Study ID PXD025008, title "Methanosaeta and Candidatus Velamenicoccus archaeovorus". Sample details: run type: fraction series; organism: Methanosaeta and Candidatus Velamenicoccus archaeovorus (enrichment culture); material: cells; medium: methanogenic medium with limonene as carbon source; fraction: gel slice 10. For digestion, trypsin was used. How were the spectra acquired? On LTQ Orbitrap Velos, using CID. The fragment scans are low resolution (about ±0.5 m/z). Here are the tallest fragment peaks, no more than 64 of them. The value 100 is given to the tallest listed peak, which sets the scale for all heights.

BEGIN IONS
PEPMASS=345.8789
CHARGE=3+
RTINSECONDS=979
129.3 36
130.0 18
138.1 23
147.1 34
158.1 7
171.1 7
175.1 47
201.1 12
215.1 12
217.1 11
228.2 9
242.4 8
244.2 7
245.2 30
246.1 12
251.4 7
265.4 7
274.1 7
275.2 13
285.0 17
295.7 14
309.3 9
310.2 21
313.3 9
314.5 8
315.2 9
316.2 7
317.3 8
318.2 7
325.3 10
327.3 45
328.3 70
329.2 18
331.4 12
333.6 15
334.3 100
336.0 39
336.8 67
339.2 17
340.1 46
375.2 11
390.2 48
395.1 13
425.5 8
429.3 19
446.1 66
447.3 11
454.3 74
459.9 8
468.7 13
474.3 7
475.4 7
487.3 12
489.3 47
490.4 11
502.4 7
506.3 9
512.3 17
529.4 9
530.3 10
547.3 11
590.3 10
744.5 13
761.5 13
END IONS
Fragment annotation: 147.1 y1; 275.2 y2; 138.1 y2++; 390.2 y3; 489.3 y4; 245.2 y4++; 590.3 y5; 295.7 y5++; 454.3 y8++; 547.3 b5; 274.1 b5++; 761.5 b7; 529.4 b5-H2O; 340.1 precursor-H2O+++; 490.4 y4 isotope
Peptide call: KGFLTVDKK, probability 99%
Modifications: none
Formula: C48H82N12O13
Error: +2.4 ppm
Intensity explained: 30%
Bonds covered: 6 of 8
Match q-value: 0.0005
Measured neutral mass: 1034.615 Da
Residues whose order the peaks leave open: G2-L4